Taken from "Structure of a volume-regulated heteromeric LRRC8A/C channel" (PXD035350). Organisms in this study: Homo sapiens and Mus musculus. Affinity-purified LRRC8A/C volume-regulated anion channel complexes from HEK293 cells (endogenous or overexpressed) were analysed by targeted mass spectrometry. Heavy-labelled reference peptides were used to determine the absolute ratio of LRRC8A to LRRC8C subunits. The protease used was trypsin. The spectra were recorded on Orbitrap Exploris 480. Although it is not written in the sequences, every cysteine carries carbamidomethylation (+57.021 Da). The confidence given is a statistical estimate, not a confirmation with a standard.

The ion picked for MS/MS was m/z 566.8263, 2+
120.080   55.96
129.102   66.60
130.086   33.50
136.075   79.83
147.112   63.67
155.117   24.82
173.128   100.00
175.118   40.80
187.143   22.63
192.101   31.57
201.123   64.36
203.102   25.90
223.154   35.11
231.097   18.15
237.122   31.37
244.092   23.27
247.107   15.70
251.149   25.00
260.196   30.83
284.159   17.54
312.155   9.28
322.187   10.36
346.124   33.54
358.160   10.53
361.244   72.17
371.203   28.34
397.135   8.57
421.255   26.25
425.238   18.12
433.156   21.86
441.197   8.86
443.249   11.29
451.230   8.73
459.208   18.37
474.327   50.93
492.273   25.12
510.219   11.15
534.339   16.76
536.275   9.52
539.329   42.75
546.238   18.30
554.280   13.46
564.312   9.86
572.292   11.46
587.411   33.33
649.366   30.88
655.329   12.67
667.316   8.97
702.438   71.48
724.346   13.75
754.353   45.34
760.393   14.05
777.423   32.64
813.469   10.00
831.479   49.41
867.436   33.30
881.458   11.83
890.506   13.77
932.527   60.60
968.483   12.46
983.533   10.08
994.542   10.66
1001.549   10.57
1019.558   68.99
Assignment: LSTEDILTLK [very strong, 99%]
Mods: none | Molecular formula: C50H89N11O18 | Theoretical neutral mass: 1131.6387 Da | Error: -0.6 ppm | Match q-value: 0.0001 | Source protein: Rotatin (RTTN, Q86VV8) | Residues: 1055-1064 | Protein's organism: Homo sapiens | Observed mass: 1131.638 Da | Stretches of unproven order: none
Interpreted peaks: {"a2+": 173.128, "y3+": 361.244, "y6+": 702.438, "y9+": 1019.558, "y1-H2O+": 129.102, "b2+": 201.123, "y1+": 147.112, "y8+": 932.527, "y4+": 474.327, "y7+": 831.479, "TED internal": 346.124, "y1-NH3+": 130.086, "y5+": 587.411, "y2+": 260.196, "TE-CO internal": 203.102, "STED internal": 433.156, "TEDI internal": 459.208, "b5+": 546.238, "TE internal": 231.097, "b3-H2O+": 284.159, "DILT internal": 443.249, "y9-H2O+": 1001.549, "EDI internal": 358.160, "y7-H2O+": 813.469}